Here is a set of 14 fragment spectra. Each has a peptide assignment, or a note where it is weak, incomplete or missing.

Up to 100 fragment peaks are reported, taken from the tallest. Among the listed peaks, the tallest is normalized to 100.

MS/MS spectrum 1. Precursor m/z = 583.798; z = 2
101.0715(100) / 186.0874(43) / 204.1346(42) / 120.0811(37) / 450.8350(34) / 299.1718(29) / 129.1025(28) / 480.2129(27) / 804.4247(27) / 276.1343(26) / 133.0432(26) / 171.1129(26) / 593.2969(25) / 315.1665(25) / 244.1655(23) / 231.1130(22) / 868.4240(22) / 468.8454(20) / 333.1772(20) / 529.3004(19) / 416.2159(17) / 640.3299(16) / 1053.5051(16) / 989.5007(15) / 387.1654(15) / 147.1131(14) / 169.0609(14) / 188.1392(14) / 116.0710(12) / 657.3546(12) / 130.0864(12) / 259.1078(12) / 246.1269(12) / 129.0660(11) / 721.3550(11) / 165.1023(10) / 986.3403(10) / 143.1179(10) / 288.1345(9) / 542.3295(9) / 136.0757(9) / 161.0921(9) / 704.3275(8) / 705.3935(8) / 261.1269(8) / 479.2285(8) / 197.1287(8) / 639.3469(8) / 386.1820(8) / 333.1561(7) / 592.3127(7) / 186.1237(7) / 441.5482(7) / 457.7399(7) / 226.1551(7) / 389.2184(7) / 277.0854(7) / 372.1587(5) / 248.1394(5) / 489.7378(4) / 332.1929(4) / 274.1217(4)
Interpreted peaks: 101.0715 is immonium Q, 120.0811 is immonium F, 129.1025 is y1-H2O, 130.0864 is y1-NH3, 143.1179 is a2, 147.1131 is y1, 171.1129 is b2, 186.1237 is y2-H2O, 204.1346 is y2, 299.1718 is b3, 315.1665 is y3-H2O, 333.1561 is GQF internal, 333.1772 is y3, 389.2184 is FQL internal, 416.2159 is y4-CH4SO, 480.2129 is y4, 529.3004 is y5-CH4SO, 593.2969 is y5, 657.3546 is y6-CH4SO, 704.3275 is y6-NH3, 721.3550 is y6, 804.4247 is y7-CH4SO, 868.4240 is y7, 989.5007 is y9-CH4SO, 1053.5051 is y9
Assignment: IGQFQLM[+15.9949]Q[+0.9840]GK (fairly confident, 95%)

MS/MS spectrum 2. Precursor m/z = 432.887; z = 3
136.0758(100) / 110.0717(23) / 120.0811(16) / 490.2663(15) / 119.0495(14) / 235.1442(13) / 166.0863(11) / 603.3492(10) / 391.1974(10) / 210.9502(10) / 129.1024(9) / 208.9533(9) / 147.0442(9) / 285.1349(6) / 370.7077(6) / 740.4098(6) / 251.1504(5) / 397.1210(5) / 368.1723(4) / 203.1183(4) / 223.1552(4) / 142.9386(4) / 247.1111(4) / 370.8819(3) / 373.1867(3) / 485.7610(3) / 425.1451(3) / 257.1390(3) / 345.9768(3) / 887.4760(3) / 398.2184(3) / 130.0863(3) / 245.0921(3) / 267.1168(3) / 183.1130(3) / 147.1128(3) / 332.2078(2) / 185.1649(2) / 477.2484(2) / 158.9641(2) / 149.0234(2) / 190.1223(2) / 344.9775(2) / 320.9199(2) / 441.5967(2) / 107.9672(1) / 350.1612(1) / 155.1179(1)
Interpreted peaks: 110.0717 is immonium H, 120.0811 is immonium F, 129.1024 is y1-H2O, 130.0863 is y1-NH3, 136.0758 is immonium Y, 147.1128 is y1, 223.1552 is HL-CO internal, 235.1442 is a2, 245.0921 is N[-17.0265]F internal, 247.1111 is VM[+15.9949] internal, 251.1504 is HL internal, 257.1390 is FH-CO internal, 285.1349 is FH internal, 370.7077 is y6^2, 373.1867 is y3-H2O, 391.1974 is y3, 398.2184 is FHL internal, 490.2663 is y4, 603.3492 is y5, 740.4098 is y6, 887.4760 is y7
Assignment: YVM[+15.9949]FHLVN[-17.0265]FK (leaning, 75%) or another sequence or form (doubtful, 25%)

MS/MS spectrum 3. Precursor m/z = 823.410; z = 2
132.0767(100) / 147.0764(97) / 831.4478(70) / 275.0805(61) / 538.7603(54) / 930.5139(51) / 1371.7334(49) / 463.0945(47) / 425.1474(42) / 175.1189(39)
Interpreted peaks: 175.1189 is y1, 275.0805 is b2, 831.4478 is y7, 930.5139 is y8, 1371.7334 is y13
Assignment: NC[+57.0215]PTSGVVGLVNC[+57.0215]LR (fairly confident, 90%)

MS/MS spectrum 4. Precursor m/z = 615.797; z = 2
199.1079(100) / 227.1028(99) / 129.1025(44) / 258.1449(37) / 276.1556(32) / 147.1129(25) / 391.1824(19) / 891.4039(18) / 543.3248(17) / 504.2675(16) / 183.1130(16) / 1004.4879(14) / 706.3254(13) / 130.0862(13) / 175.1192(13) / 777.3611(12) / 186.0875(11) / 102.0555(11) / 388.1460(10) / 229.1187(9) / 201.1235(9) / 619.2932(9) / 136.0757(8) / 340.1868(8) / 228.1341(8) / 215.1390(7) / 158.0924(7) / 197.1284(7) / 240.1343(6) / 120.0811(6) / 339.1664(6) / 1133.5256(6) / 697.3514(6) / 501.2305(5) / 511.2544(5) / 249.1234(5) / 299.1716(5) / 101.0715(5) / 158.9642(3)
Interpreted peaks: 102.0555 is immonium E, 129.1025 is y1-H2O, 130.0862 is y1-NH3, 147.1129 is y1, 158.0924 is NA-CO internal, 186.0875 is NA internal, 199.1079 is a2, 201.1235 is N[+0.9840]L-CO internal, 227.1028 is b2, 228.1341 is IN internal, 229.1187 is N[+0.9840]L internal, 258.1449 is y2-H2O, 276.1556 is y2, 299.1716 is INA internal, 340.1868 is b3, 388.1460 is NASN[+0.9840] internal, 391.1824 is y3, 504.2675 is y4, 619.2932 is y5, 706.3254 is y6, 777.3611 is y7, 891.4039 is y8, 1004.4879 is y9, 1133.5256 is y10
Assignment: PEINASN[+0.9840]LDEK (confident, 99%)

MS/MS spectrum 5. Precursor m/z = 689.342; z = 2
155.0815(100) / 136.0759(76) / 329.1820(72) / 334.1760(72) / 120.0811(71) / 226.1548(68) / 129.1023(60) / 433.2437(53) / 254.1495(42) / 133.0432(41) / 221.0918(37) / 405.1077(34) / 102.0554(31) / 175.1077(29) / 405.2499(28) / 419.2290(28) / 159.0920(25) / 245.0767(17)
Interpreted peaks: 102.0554 is immonium E, 133.0432 is immonium C(cam), 136.0759 is immonium Y, 175.1077 is y2, 221.0918 is b2, 254.1495 is PGV internal, 329.1820 is y4, 334.1760 is b3, 405.1077 is DEC[+57.0215] internal, 405.2499 is a4, 433.2437 is b4
Assignment: YGIVVIDEC[+57.0215]PGVG (fairly confident, 85%) or another sequence or form (doubtful, 15%)

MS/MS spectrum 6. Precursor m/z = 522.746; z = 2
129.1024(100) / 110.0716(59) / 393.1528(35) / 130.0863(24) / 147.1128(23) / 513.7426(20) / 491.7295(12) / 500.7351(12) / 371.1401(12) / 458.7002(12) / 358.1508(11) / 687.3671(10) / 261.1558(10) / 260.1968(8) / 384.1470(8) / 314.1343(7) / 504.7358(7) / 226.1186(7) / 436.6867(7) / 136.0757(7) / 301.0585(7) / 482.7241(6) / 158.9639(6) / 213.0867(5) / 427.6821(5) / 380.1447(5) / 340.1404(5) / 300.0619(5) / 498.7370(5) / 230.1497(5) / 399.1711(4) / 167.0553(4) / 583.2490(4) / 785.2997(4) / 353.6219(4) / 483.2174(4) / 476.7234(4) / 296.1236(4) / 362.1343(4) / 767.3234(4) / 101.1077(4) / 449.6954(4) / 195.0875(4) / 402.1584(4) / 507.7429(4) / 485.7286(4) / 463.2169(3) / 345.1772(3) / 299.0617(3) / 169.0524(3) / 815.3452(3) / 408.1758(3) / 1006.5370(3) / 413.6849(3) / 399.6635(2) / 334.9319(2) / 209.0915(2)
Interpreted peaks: 101.1077 is immonium K, 129.1024 is y1-H2O, 130.0863 is y1-NH3, 147.1128 is y1, 230.1497 is b2, 260.1968 is y2, 384.1470 is b7-H2O^2, 393.1528 is b7^2, 399.1711 is y7-H2O^2, 399.6635 is y7-NH3^2, 408.1758 is y7^2, 449.6954 is b8^2, 463.2169 is y8-H2O^2, 513.7426 is precursor-H2O^2, 785.2997 is b7, 815.3452 is y7
Assignment: TKDLSSDIK + a calcium ion in place of two protons (+37.947 Da) (site open) (fairly confident, 90%)

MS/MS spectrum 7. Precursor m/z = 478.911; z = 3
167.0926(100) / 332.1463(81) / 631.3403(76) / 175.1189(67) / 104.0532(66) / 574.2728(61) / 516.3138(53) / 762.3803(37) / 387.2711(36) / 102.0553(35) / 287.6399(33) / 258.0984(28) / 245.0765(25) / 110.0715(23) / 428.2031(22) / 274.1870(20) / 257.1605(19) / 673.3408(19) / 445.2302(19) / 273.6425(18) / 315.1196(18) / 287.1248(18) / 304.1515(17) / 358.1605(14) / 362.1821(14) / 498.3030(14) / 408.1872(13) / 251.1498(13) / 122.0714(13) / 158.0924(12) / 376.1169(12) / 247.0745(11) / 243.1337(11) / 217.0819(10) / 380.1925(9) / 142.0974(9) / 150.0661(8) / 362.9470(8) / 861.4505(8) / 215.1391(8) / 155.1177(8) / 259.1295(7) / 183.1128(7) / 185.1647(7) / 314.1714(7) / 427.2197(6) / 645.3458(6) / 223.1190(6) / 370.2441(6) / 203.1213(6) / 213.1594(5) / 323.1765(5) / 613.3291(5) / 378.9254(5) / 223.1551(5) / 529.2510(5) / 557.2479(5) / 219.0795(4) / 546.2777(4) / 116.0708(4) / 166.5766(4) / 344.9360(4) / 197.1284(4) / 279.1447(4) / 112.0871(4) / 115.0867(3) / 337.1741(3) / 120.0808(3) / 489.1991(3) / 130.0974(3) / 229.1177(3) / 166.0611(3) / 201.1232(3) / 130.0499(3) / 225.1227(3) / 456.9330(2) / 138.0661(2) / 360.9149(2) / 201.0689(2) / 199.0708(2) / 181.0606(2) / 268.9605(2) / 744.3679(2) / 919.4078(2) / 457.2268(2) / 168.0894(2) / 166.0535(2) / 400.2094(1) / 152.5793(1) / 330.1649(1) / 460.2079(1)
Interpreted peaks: 102.0553 is immonium E, 104.0532 is immonium M, 110.0715 is immonium H, 112.0871 is immonium R-NH3, 158.0924 is y1-NH3, 166.5766 is b2^2, 175.1189 is y1, 185.1647 is LV-CO internal, 201.1232 is EV-CO internal, 213.1594 is LV internal, 215.1391 is LE-CO internal, 217.0819 is DE-CO internal, 219.0795 is MD-CO internal, 223.1190 is b3^2, 225.1227 is LE-H2O internal, 229.1177 is EV internal, 243.1337 is LE internal, 245.0765 is DE internal, 247.0745 is MD internal, 257.1605 is y2-NH3, 274.1870 is y2, 287.6399 is b4^2, 304.1515 is a2, 332.1463 is b2, 337.1741 is b5^2, 358.1605 is DEL internal, 370.2441 is y3-NH3, 376.1169 is MDE internal, 387.2711 is y3, 427.2197 is b3-H2O, 445.2302 is b3, 457.2268 is DELV internal, 460.2079 is b7^2, 489.1991 is MDEL internal, 498.3030 is y4-H2O, 516.3138 is y4, 546.2777 is a4, 574.2728 is b4, 613.3291 is y5-H2O, 631.3403 is y5, 645.3458 is a5, 673.3408 is b5, 744.3679 is y6-H2O, 762.3803 is y6, 861.4505 is y7, 919.4078 is b7
Assignment: HH[+57.0215]LEVMDELVR (tentative, 45%) or [+57.0215]-HHLEVMDELVR (doubtful, 20%) or H[+57.0215]HLEVMDELVR (doubtful, 10%) or another sequence or form (doubtful, 25%)
These differ only in where the modification sits.

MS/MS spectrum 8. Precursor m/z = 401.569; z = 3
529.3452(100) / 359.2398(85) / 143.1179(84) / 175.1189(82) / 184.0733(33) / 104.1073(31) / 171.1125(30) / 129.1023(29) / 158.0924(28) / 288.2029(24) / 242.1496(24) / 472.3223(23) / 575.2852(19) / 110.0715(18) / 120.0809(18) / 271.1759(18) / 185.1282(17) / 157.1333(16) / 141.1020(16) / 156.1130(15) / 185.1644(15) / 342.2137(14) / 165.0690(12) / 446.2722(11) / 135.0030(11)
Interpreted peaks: 143.1179 is LG-CO internal, 157.1333 is LA-CO internal, 158.0924 is y1-NH3, 171.1125 is LG internal, 175.1189 is y1, 185.1282 is LA internal, 242.1496 is GLA internal, 271.1759 is y2-NH3, 288.2029 is y2, 342.2137 is y3-NH3, 359.2398 is y3, 472.3223 is y4, 529.3452 is y5, 575.2852 is b5
Assignment: M[+15.9949]KELGVGLALR (confident, 98%)

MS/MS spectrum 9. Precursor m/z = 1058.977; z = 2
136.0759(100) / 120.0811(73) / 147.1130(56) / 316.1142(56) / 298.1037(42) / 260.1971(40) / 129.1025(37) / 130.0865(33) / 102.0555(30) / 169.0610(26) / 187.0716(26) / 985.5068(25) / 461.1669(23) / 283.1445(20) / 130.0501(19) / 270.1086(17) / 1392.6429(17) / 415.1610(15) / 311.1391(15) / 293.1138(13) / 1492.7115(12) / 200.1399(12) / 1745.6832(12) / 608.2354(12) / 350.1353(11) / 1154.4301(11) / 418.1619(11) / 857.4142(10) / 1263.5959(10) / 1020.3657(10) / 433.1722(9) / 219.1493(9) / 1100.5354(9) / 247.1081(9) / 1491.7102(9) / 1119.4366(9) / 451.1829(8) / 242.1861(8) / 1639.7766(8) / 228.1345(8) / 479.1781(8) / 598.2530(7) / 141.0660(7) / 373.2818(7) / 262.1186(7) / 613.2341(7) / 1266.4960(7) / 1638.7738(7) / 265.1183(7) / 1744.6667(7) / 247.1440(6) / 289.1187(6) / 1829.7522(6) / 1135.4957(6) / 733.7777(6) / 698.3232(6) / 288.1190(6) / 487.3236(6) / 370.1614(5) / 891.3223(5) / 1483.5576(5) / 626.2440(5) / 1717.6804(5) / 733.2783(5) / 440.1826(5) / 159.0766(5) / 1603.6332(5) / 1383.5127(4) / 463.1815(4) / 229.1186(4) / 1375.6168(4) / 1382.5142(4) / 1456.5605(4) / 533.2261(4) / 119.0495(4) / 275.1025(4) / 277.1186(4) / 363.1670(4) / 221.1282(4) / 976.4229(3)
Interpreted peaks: 102.0555 is a1, 120.0811 is immonium F, 129.1025 is y1-H2O, 130.0865 is y1-NH3, 136.0759 is immonium Y, 147.1130 is y1, 159.0766 is a2, 169.0610 is b2-H2O, 187.0716 is b2, 200.1399 is NI-CO internal, 219.1493 is FV-CO internal, 228.1345 is NI internal, 229.1186 is VE internal, 242.1861 is y2-H2O, 247.1440 is FV internal, 260.1971 is y2, 262.1186 is FN internal, 265.1183 is EY-CO internal, 275.1025 is EY-H2O internal, 283.1445 is YF-CO internal, 288.1190 is a3, 293.1138 is EY internal, 298.1037 is b3-H2O, 311.1391 is YF internal, 316.1142 is b3, 350.1353 is GEY internal, 363.1670 is NTF internal, 373.2818 is y3, 440.1826 is EYF internal, 451.1829 is a4, 461.1669 is b4-H2O, 479.1781 is b4, 487.3236 is y4, 598.2530 is a5, 608.2354 is b5-H2O, 626.2440 is b5, 1100.5354 is y10, 1154.4301 is b9, 1263.5959 is y11, 1375.6168 is y12-NH3, 1382.5142 is b12, 1383.5127 is b12 iso1, 1392.6429 is y12, 1483.5576 is b13, 1491.7102 is y13, 1492.7115 is y13 iso1, 1638.7738 is y14, 1639.7766 is y14 iso1, 1744.6667 is b15, 1745.6832 is b15 iso1
Assignment: EGEYFVEYDGGNTFNILK plus a sodium ion in place of a proton (+21.982 Da), site not determined (fairly confident, 90%)

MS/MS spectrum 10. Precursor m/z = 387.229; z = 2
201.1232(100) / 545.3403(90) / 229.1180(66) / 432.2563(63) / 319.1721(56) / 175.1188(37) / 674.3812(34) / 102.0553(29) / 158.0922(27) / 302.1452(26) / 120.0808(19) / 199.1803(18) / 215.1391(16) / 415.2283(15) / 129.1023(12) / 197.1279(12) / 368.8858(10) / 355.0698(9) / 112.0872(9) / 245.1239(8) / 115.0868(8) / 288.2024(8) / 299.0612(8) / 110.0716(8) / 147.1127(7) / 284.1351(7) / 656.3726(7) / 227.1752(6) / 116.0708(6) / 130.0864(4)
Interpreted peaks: 102.0553 is immonium E, 112.0872 is immonium R-NH3, 158.0922 is y1-NH3, 175.1188 is y1, 199.1803 is II-CO internal, 201.1232 is a2, 227.1752 is II internal, 229.1180 is b2, 245.1239 is y2-NH3, 302.1452 is y3-NH3, 319.1721 is y3, 415.2283 is y4-NH3, 432.2563 is y4, 545.3403 is y5, 656.3726 is y6-H2O, 674.3812 is y6
Assignment: VEIIGSR (confident, 99%)

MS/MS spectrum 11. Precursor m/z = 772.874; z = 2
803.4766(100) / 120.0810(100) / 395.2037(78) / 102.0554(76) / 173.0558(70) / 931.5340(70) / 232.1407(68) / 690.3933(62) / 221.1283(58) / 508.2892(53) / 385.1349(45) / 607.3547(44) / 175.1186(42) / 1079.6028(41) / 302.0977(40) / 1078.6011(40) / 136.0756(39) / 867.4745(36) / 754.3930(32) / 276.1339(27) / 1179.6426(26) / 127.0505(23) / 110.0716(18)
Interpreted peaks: 102.0554 is immonium E, 120.0810 is immonium F, 136.0756 is immonium Y, 173.0558 is b2, 175.1186 is y1, 232.1407 is y2, 276.1339 is FQ internal, 302.0977 is b3, 385.1349 is b4-H2O, 395.2037 is y3, 508.2892 is y4, 607.3547 is y5, 690.3933 is y6-CH4SO, 754.3930 is y6, 803.4766 is y7-CH4SO, 867.4745 is y7, 931.5340 is y8-CH4SO, 1078.6011 is y9-CH4SO, 1079.6028 is y9-CH4SO iso1
Assignment: DGETFQLM[+15.9949]VLYGR (leaning, 75%) or another sequence or form (doubtful, 25%)

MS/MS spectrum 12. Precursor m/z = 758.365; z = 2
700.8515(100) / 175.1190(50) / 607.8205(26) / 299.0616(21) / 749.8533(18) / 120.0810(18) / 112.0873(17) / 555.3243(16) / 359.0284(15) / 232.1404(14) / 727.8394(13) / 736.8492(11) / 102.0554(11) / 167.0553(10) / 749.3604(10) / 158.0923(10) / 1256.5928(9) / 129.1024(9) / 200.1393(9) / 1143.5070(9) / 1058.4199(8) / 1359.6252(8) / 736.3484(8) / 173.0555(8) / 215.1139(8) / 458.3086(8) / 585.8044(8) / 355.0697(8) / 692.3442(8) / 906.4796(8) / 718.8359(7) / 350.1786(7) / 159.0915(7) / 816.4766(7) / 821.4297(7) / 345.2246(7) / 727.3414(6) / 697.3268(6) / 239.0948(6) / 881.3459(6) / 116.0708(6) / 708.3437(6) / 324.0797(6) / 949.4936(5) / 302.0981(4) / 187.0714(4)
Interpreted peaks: 112.0873 is immonium R-NH3, 120.0810 is immonium F, 158.0923 is y1-NH3, 173.0555 is b2, 175.1190 is y1, 215.1139 is y2-NH3, 232.1404 is y2, 324.0797 is b3, 345.2246 is y3, 458.3086 is y4, 555.3243 is y5-NH3, 692.3442 is y12-NH3^2, 700.8515 is y12^2, 749.3604 is precursor-H2O^2, 749.8533 is precursor-NH3^2, 816.4766 is y7, 1058.4199 is b9
Assignment: DGETFQLMNLLGR, carrying a sodium ion in place of a proton (+21.982 Da) at an undetermined site (fairly confident, 90%)

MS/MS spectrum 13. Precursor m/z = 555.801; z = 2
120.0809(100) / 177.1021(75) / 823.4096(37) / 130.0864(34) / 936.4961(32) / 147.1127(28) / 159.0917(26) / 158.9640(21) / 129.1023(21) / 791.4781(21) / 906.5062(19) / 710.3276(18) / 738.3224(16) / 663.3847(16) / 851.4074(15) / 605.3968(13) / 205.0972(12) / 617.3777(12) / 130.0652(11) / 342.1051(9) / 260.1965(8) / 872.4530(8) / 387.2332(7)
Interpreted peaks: 120.0809 is immonium F, 129.1023 is y1-H2O, 130.0864 is y1-NH3, 147.1127 is y1, 159.0917 is immonium W, 177.1021 is a2, 205.0972 is b2, 260.1965 is y2, 342.1051 is b3, 710.3276 is a6, 738.3224 is b6, 823.4096 is a7, 851.4074 is b7, 906.5062 is y7
Assignment: GFDWPLLIK, carrying a sodium ion in place of a proton (+21.982 Da) at an undetermined site (fairly confident, 90%)

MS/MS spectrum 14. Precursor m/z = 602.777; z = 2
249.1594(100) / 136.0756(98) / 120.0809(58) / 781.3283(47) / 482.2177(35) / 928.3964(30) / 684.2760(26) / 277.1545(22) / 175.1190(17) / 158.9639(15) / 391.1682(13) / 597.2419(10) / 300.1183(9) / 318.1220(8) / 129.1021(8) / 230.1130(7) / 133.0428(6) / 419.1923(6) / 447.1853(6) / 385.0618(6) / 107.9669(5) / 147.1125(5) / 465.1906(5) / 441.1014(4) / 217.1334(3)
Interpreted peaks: 120.0809 is immonium F, 133.0428 is immonium C(cam), 136.0756 is immonium Y, 175.1190 is y1, 249.1594 is a2, 277.1545 is b2, 300.1183 is PSD internal, 318.1220 is y2-NH3, 391.1682 is y6^2, 447.1853 is FPSD internal, 465.1906 is y3-NH3, 482.2177 is y3, 597.2419 is y4, 684.2760 is y5, 781.3283 is y6, 928.3964 is y7
Assignment: YIFPSDFC[+57.0215]R (confident, 99%)

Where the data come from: Organism of origin: Rattus norvegicus. Scent marks, urine or clitoral gland extracts diluted in 25 mM ammonium bicarbonate, in-solution trypsin digestion; nanoLC C18 (50 cm) 3-40% acetonitrile gradient, Q Exactive or Q Exactive HF, DDA top-10 HCD, label-free quantification. Digestion was done with trypsin.